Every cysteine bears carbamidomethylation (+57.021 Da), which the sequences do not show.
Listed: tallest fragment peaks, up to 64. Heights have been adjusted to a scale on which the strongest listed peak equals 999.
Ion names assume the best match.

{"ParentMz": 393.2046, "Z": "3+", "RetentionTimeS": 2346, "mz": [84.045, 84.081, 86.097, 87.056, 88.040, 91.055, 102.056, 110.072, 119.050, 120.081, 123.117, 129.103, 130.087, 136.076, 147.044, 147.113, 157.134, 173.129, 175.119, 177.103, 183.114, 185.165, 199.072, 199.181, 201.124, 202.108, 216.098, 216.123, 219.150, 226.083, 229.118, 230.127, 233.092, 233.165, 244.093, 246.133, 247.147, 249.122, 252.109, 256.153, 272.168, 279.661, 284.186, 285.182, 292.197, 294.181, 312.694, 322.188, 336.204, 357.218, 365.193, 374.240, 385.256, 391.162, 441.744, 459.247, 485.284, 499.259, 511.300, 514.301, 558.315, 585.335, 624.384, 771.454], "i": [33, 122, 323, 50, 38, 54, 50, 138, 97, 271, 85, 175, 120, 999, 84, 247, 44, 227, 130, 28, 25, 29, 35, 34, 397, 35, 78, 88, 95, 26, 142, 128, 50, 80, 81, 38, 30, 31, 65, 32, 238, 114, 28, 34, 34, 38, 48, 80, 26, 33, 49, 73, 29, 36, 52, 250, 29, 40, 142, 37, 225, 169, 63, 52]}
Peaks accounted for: 84.045 [imm(E-18)] | 84.081 [imm(K-17)] | 86.097 [imm(L/I)] | 87.056 [imm(N)] | 102.056 [imm(E)] | 110.072 [imm(H)] | 120.081 [imm(F)] | 129.103 [y1-18] | 130.087 [y1-17] | 136.076 [imm(Y)] | 147.113 [y1] | 256.153 [y4^2] | 312.694 [y5^2] | 357.218 [y3-17] | 365.193 [internal IHN] | 374.240 [y3] | 391.162 [internal NEF] | 441.744 [y7-18^2] | 499.259 [y8-17^2] | 511.300 [y4] | 624.384 [y5] | 771.454 [y6]
Hits: {"YNEFIHNLK": "99%"}
Precursor mass error: -0.7 ppm | Matched intensity: 47% | Bonds covered: 5 of 8 | Protein's organism: Ectocarpus siliculosus | Measured neutral mass: 1176.592 Da | Residues the ladder does not order: Y1-E3, N7-L8

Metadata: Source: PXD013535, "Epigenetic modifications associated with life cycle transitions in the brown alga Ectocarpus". Taxon: Ectocarpus siliculosus. Experimental condition: strain: Ec32; material: histones from isolated nuclei; extract: acid-extracted histones, SDS-PAGE gel band, protease digest. Cleaved with trypsin. Spectra were recorded on Q Exactive HF-X using HCD fragmentation.